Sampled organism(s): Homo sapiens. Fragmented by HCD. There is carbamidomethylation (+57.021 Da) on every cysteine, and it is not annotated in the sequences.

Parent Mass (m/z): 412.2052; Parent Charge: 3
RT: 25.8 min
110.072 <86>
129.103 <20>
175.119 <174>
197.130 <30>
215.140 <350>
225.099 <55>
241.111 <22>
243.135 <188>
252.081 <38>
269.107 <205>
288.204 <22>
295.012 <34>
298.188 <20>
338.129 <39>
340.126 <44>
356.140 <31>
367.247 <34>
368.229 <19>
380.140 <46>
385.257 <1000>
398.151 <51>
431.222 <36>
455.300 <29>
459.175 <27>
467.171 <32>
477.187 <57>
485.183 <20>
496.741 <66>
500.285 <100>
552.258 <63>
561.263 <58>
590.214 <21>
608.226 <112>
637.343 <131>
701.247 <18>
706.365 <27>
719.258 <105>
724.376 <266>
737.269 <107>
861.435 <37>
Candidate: IEMHSHDPLR 99%
Modified residues: none; Calculated mass: 1233.5924 Da; Error: +1.1 ppm; Share of listed intensity explained: 84%; Bond coverage: 9 of 9; Protein: Conserved oligomeric Golgi complex subunit 6 (COG6, Q9Y2V7); Location: 297-306
Fragment ions: 175.119 -> y1+ | 288.204 -> y2+ | 385.257 -> y3+ | 500.285 -> y4+ | 637.343 -> y5+ | 724.376 -> y6+ | 861.435 -> y7+ | 431.222 -> y7++ | 496.741 -> y8++ | 561.263 -> y9++ | 243.135 -> b2+ | 367.247 -> y3-H2O+ | 368.229 -> y3-NH3+ | 706.365 -> y6-H2O+ | 552.258 -> y9-H2O++ | 215.140 -> a2+ | 225.099 -> internal HS | 241.111 -> internal MH-CO | 269.107 -> internal MH | 338.129 -> internal MHS-H2O | 340.126 -> internal SHD | 356.140 -> internal MHS | 380.140 -> internal EMH-H2O | 398.151 -> internal EMH | 477.187 -> internal HSHD | 485.183 -> internal EMHS | 110.072 -> imm H